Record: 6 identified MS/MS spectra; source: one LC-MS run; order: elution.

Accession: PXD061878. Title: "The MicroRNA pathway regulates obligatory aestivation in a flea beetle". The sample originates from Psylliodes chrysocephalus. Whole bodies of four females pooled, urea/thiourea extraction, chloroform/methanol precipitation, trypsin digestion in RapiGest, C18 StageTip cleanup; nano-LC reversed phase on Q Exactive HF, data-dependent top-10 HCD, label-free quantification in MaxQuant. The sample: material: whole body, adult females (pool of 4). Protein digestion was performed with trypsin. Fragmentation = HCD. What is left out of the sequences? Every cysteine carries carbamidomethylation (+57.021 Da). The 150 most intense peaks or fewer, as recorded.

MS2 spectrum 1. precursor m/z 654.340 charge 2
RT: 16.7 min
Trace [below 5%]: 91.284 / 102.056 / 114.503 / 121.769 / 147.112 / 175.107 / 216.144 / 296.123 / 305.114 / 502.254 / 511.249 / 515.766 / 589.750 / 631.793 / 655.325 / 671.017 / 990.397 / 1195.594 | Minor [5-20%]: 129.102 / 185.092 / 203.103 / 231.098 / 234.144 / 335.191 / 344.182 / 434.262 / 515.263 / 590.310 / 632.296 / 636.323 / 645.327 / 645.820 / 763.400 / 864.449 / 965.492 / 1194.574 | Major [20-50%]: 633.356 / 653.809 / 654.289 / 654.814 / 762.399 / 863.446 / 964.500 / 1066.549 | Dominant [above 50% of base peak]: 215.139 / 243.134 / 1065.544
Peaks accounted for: 147.112 (y(1)), 234.144 (y(2)), 335.191 (y(3)), 434.262 (y(4)), 633.356 (y(6)), 762.399 (y(7)), 863.446 (y(8)), 964.500 (y(9)), 1065.544 (y(10)), 1194.574 (y(11)), 243.134 (b(2)), 344.182 (b(3)), 129.102 (y(1)-H2O), 215.139 (a(2)), 645.327 (parent-H2O(2+)), 645.820 (parent-NH3(2+)), 175.107 (internal-TT-CO), 185.092 (internal-TT-H2O), 203.103 (internal-TT), 231.098 (internal-ET), 102.056 (imm(E)), 216.144 (a(2) 13C), 763.400 (y(7) 13C), 864.449 (y(8) 13C), 1066.549 (y(10) 13C)
Proposed peptide: IETTTEAQVTSK
Confidence: 99%
Formula: C54H94N14O23
Protein: Obscurin (PSYICH_LOCUS8494, A0A9P0GFX6)

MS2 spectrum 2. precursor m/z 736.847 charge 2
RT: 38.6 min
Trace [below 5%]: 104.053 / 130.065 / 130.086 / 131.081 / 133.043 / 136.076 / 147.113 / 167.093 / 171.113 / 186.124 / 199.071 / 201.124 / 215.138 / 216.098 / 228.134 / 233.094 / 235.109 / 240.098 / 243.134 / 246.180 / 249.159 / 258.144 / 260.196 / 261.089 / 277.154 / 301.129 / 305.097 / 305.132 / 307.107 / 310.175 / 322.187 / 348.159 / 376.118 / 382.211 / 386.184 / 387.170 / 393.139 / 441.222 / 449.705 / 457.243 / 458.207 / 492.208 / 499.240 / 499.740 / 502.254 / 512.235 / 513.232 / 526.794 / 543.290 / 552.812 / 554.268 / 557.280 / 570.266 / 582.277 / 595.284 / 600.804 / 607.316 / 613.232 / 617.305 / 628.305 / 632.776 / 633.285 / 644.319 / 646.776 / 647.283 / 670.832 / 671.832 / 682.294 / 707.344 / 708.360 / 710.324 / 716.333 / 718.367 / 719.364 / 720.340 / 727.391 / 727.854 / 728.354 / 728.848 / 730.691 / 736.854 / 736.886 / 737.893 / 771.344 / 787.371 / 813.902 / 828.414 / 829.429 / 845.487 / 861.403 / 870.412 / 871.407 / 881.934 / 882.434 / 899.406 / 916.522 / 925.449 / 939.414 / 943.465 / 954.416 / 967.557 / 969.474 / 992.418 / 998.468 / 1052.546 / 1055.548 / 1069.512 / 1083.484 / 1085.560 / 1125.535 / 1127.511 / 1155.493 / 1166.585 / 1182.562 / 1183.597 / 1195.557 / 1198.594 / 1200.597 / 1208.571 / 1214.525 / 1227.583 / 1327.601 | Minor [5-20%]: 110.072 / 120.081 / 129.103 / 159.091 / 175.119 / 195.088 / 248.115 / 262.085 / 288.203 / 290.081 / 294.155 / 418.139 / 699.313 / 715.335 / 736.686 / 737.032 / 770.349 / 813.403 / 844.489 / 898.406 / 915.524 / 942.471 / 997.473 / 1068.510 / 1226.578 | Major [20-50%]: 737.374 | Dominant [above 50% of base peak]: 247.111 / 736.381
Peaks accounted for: 147.113 (y(1)), 310.175 (y(2)), 457.243 (y(3)), 628.305 (y(5)), 715.335 (y(6)), 828.414 (y(7)), 942.471 (y(8)), 1055.548 (y(9)), 1183.597 (y(10)), 290.081 (b(2)), 418.139 (b(3)), 129.103 (y(1)-H2O), 130.086 (y(1)-NH3), 554.268 (y(4)-NH3), 925.449 (y(8)-NH3), 1166.585 (y(10)-NH3), 133.043 (a(1)), 262.085 (a(2)), 727.854 (parent-H2O(2+)), 120.081 (imm(F)), 136.076 (imm(Y)), 716.333 (y(6) 13C), 728.354 (parent-H2O(2+) 13C)
Proposed peptide: CEQLNISGNFYK
Confidence: 99%
Formula: C64H97N17O21S
Protein: Large ribosomal subunit protein uL13 (PSYICH_LOCUS9461, A0A9P0GGL5)

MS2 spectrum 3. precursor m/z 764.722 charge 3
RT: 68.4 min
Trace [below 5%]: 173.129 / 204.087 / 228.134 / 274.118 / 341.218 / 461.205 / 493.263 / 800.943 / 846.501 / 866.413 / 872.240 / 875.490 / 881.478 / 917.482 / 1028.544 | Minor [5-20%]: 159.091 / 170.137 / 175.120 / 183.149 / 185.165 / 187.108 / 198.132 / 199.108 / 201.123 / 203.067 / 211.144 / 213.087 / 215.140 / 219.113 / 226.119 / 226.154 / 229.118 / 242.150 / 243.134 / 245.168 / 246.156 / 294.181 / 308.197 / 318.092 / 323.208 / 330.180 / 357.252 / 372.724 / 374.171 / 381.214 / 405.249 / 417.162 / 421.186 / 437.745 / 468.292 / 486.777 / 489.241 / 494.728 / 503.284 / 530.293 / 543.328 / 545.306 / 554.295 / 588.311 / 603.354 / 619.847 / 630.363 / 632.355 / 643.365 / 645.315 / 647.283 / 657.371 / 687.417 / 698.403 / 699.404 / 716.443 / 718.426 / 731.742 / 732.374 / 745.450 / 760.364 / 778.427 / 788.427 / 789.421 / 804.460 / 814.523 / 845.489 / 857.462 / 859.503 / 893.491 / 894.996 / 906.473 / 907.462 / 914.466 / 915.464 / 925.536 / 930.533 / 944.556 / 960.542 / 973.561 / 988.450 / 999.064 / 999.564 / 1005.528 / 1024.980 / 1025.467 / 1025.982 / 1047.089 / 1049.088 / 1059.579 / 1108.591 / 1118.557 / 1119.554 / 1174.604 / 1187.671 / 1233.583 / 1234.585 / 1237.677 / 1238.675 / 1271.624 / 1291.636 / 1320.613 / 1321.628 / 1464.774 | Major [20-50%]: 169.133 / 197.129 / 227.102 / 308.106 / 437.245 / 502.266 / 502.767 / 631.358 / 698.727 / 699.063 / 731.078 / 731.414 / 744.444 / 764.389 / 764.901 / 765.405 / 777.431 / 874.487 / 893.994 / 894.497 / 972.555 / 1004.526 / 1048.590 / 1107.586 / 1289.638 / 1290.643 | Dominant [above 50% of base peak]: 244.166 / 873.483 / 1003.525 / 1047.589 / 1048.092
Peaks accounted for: 244.166 (y(2)), 357.252 (y(3)), 543.328 (y(4)), 630.363 (y(5)), 777.431 (y(6)), 906.473 (y(7)), 1003.525 (y(8)), 502.266 (y(8)(2+)), 1118.557 (y(9)), 1233.583 (y(10)), 1320.613 (y(11)), 468.292 (b(4)), 631.358 (b(5)), 744.444 (b(6)), 372.724 (b(6)(2+)), 873.483 (b(7)), 437.245 (b(7)(2+)), 972.555 (b(8)), 486.777 (b(8)(2+)), 1059.579 (b(9)), 530.293 (b(9)(2+)), 1174.604 (b(10)), 1289.638 (b(11)), 645.315 (b(11)(2+)), 226.154 (y(2)-H2O), 493.263 (y(8)-H2O(2+)), 175.120 (b(3)-H2O(2+)), 1271.624 (b(11)-H2O), 866.413 (b(15)-H2O(2+)), 716.443 (a(6)), 845.489 (a(7)), 944.556 (a(8)), 183.149 (internal-PL-CO), 187.108 (internal-VS), 197.129 (internal-LT-H2O), 199.108 (internal-PE-CO), 201.123 (internal-EV-CO), 203.067 (internal-SD), 211.144 (internal-PL), 213.087 (internal-DP), 215.140 (internal-LT), 227.102 (internal-PE), 229.118 (internal-EV), 243.134 (internal-IE), 274.118 (internal-SW), 318.092 (internal-SDD), 374.171 (internal-PEF), 417.162 (internal-VSDD), 421.186 (internal-FSW), 461.205 (internal-PEFS), 647.283 (internal-PEFSW), 760.364 (internal-PEFSWL), 159.091 (imm(W)), 198.132 (internal-LT-H2O 13C), 245.168 (y(2) 13C), 437.745 (b(7)(2+) 13C), 502.767 (y(8)(2+) 13C), 632.355 (b(5) 13C), 745.450 (b(6) 13C), 874.487 (b(7) 13C), 875.490 (b(7) 13C2), 973.561 (b(8) 13C), 1004.526 (y(8) 13C), 1005.528 (y(8) 13C2), 1119.554 (y(9) 13C), 1234.585 (y(10) 13C), 1290.643 (b(11) 13C), 1291.636 (b(11) 13C2), 1321.628 (y(11) 13C)
Proposed peptide: RPLTYIEVSDDPEFSWLPK
Confidence: 99%
Formula: C107H158N24O32
Protein: Uncharacterized protein (PSYICH_LOCUS4384, A0A9P0CR35)

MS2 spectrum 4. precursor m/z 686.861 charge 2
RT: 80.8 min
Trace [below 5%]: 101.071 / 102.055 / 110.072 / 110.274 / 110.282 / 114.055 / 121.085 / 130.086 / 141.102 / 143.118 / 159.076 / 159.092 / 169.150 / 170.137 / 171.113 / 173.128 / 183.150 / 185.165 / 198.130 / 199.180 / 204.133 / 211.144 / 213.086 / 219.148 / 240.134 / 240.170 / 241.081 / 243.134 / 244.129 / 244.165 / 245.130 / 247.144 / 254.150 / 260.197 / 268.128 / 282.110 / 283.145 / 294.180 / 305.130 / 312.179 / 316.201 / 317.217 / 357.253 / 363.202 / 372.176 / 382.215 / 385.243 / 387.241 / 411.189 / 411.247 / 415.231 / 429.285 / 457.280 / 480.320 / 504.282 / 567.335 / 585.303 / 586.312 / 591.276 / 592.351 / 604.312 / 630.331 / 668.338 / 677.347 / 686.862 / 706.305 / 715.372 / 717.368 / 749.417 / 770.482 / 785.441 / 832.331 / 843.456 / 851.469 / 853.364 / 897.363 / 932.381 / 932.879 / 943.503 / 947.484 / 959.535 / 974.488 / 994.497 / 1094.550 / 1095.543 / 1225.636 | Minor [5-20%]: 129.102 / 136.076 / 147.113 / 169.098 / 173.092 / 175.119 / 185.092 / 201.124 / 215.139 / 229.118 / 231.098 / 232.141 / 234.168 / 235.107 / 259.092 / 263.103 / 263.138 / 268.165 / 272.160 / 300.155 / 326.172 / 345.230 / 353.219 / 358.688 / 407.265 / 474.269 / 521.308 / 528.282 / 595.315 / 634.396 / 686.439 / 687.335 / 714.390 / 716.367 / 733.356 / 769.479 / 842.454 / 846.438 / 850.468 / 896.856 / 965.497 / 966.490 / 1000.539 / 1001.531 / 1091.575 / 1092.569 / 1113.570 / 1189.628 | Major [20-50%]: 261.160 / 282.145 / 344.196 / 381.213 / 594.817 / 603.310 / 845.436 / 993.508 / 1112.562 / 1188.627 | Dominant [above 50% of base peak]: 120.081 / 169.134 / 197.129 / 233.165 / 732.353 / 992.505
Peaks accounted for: 175.119 (y(1)), 232.141 (y(2)), 474.269 (y(4)), 603.310 (y(5)), 732.353 (y(6)), 845.436 (y(7)), 992.505 (y(8)), 1091.575 (y(9)), 1188.627 (y(10)), 594.817 (y(10)(2+)), 630.331 (y(11)(2+)), 114.055 (b(1)), 185.092 (b(2)), 282.145 (b(3)), 381.213 (b(4)), 528.282 (b(5)), 585.303 (y(5)-H2O), 974.488 (y(8)-H2O), 363.202 (b(4)-H2O), 254.150 (a(3)), 353.219 (a(4)), 686.862 (parent(2+)), 141.102 (internal-AP-CO), 143.118 (internal-LG-CO), 169.098 (internal-AP), 169.134 (internal-PV-CO), 171.113 (internal-LG), 197.129 (internal-PV), 215.139 (internal-IE-CO), 219.148 (internal-VF-CO), 231.098 (internal-EE-CO), 233.165 (internal-FI-CO), 241.081 (internal-EE-H2O), 243.134 (internal-IE), 247.144 (internal-VF), 259.092 (internal-EE), 261.160 (internal-FI), 268.165 (internal-APV), 300.155 (internal-ELG), 344.196 (internal-PVF), 372.176 (internal-IEE), 457.280 (internal-PVFI), 715.372 (internal-PVFIEE), 102.055 (imm(E)), 120.081 (imm(F)), 121.085 (imm(F) 13C), 170.137 (internal-PV-CO 13C), 198.130 (internal-PV 13C), 234.168 (internal-FI-CO 13C), 382.215 (b(4) 13C), 595.315 (y(10)(2+) 13C), 604.312 (y(5) 13C), 733.356 (y(6) 13C), 846.438 (y(7) 13C), 993.508 (y(8) 13C), 1092.569 (y(9) 13C), 1189.628 (y(10) 13C)
Proposed peptide: (ac)-AAPVFIEEELGR
Confidence: 99%
Formula: C62H97N15O20
Protein: MICOS complex subunit MIC10 (PSYICH_LOCUS15154, A0A9P0GN60)

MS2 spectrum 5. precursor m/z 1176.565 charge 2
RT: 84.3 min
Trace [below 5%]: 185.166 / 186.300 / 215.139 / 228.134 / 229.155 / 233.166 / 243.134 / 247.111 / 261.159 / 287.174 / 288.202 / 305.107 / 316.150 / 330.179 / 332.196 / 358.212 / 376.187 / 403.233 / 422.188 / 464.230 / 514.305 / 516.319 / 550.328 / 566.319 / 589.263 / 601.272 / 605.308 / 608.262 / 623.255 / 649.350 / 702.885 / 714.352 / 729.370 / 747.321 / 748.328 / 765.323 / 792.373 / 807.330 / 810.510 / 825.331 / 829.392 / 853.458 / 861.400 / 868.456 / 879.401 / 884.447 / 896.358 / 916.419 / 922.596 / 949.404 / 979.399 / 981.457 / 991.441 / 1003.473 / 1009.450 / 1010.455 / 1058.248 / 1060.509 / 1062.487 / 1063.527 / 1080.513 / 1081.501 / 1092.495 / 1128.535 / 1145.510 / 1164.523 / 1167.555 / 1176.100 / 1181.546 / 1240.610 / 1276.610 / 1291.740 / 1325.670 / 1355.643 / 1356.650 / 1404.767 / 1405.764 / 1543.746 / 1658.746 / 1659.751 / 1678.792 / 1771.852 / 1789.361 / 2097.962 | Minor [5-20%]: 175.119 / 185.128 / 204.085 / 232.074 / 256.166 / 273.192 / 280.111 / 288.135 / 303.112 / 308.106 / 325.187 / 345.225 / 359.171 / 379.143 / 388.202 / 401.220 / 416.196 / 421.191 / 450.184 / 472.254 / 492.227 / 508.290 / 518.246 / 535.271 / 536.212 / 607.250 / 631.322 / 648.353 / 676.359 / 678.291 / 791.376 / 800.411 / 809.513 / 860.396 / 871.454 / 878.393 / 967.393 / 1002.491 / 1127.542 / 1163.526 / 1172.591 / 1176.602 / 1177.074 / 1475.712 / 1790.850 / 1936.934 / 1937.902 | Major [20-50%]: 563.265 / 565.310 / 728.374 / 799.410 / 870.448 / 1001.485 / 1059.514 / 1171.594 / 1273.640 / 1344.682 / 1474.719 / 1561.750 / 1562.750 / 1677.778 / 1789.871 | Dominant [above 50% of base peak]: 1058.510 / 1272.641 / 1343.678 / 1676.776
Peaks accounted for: 175.119 (y(1)), 288.202 (y(2)), 345.225 (y(3)), 508.290 (y(4)), 565.310 (y(5)), 728.374 (y(6)), 799.410 (y(7)), 870.448 (y(8)), 1001.485 (y(9)), 1058.510 (y(10)), 1171.594 (y(11)), 1272.641 (y(12)), 1343.678 (y(13)), 1474.719 (y(14)), 1561.750 (y(15)), 1676.776 (y(16)), 1789.871 (y(17)), 1936.934 (y(18)), 185.128 (b(2)), 256.166 (b(3)), 416.196 (b(4)), 563.265 (b(5)), 791.376 (b(7)), 1009.450 (b(9)), 1325.670 (y(13)-H2O), 1543.746 (y(15)-H2O), 1771.852 (y(17)-H2O), 860.396 (b(8)-H2O), 991.441 (b(9)-H2O), 1163.526 (b(11)-H2O), 1276.610 (b(12)-H2O), 388.202 (a(4)), 535.271 (a(5)), 981.457 (a(9)), 1167.555 (parent-H2O(2+)), 215.139 (internal-TL), 232.074 (internal-AC), 233.166 (internal-FL-CO), 261.159 (internal-FL), 280.111 (internal-CF-CO), 303.112 (internal-AAC), 308.106 (internal-CF), 316.150 (internal-LDS), 376.187 (internal-FLD), 379.143 (internal-ACF), 421.191 (internal-CFL), 450.184 (internal-AACF), 492.227 (internal-ACFL), 792.373 (b(7) 13C), 800.411 (y(7) 13C), 861.400 (b(8)-H2O 13C), 871.454 (y(8) 13C), 1002.491 (y(9) 13C), 1010.455 (b(9) 13C), 1059.514 (y(10) 13C), 1060.509 (y(10) 13C2), 1164.523 (b(11)-H2O 13C), 1172.591 (y(11) 13C), 1273.640 (y(12) 13C), 1344.682 (y(13) 13C), 1475.712 (y(14) 13C), 1562.750 (y(15) 13C), 1677.778 (y(16) 13C), 1678.792 (y(16) 13C2)
Proposed peptide: LAACFLDSMATLGMAAYGYGIR
Confidence: 99%
Formula: C104H162N26O30S3
Protein: Alpha-1,4 glucan phosphorylase (PSYICH_LOCUS817, A0A9P0CIF6)

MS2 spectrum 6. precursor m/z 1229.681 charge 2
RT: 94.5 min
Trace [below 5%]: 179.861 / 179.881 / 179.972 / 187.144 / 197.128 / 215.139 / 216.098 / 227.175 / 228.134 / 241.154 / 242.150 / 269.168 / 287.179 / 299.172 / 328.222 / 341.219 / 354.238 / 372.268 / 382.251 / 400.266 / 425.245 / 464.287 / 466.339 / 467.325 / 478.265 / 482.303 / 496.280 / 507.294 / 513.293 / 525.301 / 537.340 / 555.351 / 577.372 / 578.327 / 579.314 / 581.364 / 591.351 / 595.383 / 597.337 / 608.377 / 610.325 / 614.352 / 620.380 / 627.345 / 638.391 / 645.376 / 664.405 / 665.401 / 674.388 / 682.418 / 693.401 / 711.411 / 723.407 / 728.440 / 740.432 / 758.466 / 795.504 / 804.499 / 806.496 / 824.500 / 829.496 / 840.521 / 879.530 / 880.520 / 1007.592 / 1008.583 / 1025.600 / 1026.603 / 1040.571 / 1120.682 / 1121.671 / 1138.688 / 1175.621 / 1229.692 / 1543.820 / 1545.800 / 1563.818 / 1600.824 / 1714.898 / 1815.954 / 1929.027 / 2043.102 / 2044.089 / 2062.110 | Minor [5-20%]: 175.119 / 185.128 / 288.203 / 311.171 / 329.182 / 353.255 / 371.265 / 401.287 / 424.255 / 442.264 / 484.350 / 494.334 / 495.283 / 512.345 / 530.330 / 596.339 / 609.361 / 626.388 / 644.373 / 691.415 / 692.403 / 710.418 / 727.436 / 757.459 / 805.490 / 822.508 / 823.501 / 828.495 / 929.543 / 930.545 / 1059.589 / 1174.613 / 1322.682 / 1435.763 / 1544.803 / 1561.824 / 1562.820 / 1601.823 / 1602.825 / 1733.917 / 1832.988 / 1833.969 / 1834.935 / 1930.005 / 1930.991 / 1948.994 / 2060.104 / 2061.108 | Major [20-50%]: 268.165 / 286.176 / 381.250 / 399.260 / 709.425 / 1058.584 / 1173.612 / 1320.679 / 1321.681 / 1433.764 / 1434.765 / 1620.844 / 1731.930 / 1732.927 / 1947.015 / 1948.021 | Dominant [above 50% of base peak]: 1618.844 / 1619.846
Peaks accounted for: 175.119 (y(1)), 288.203 (y(2)), 401.287 (y(3)), 530.330 (y(4)), 644.373 (y(5)), 757.459 (y(6)), 828.495 (y(7)), 929.543 (y(8)), 1058.584 (y(9)), 1173.612 (y(10)), 1320.679 (y(11)), 1433.764 (y(12)), 1561.824 (y(13)), 1618.844 (y(14)), 1731.930 (y(15)), 1832.988 (y(16)), 1947.015 (y(17)), 2060.104 (y(18)), 185.128 (b(2)), 286.176 (b(3)), 399.260 (b(4)), 512.345 (b(5)), 626.388 (b(6)), 727.436 (b(7)), 840.521 (b(8)), 1025.600 (b(10)), 1138.688 (b(11)), 1929.027 (b(18)), 627.345 (y(5)-NH3), 740.432 (y(6)-NH3), 1040.571 (y(9)-H2O), 1543.820 (y(13)-H2O), 1544.803 (y(13)-NH3), 1600.824 (y(14)-H2O), 1601.823 (y(14)-NH3), 1714.898 (y(15)-NH3), 1815.954 (y(16)-NH3), 1930.005 (y(17)-NH3), 268.165 (b(3)-H2O), 381.250 (b(4)-H2O), 494.334 (b(5)-H2O), 608.377 (b(6)-H2O), 609.361 (b(6)-NH3), 709.425 (b(7)-H2O), 822.508 (b(8)-H2O), 823.501 (b(8)-NH3), 879.530 (b(9)-H2O), 880.520 (b(9)-NH3), 1007.592 (b(10)-H2O), 1120.682 (b(11)-H2O), 371.265 (a(4)), 484.350 (a(5)), 187.144 (internal-TI-CO), 197.128 (internal-TI-H2O), 215.139 (internal-TI), 216.098 (internal-NT), 227.175 (internal-IL), 228.134 (internal-LN), 242.150 (internal-QL), 299.172 (internal-IGQ), 311.171 (internal-LNT-H2O), 328.222 (internal-TIL), 329.182 (internal-LNT), 341.219 (internal-ILN), 442.264 (internal-TILN), 269.168 (b(3)-H2O 13C), 287.179 (b(3) 13C), 372.268 (a(4) 13C), 382.251 (b(4)-H2O 13C), 400.266 (b(4) 13C), 645.376 (y(5) 13C), 728.440 (b(7) 13C), 758.466 (y(6) 13C), 824.500 (b(8)-NH3 13C), 829.496 (y(7) 13C), 930.545 (y(8) 13C), 1026.603 (b(10) 13C), 1059.589 (y(9) 13C), 1174.613 (y(10) 13C), 1175.621 (y(10) 13C2), 1321.681 (y(11) 13C), 1322.682 (y(11) 13C2), 1434.765 (y(12) 13C), 1435.763 (y(12) 13C2), 1545.800 (y(13)-NH3 13C), 1562.820 (y(13) 13C), 1563.818 (y(13) 13C2), 1602.825 (y(14)-NH3 13C), 1619.846 (y(14) 13C), 1620.844 (y(14) 13C2), 1732.927 (y(15) 13C), 1733.917 (y(15) 13C2), 1948.021 (y(17) 13C), 2061.108 (y(18) 13C), 2062.110 (y(18) 13C2)
Proposed peptide: IATILNTIGQLFDETALNELIR
Confidence: 99%
Formula: C110H184N28O35
Protein: EF-hand domain-containing protein (PSYICH_LOCUS7317, A0A9P0CXV4)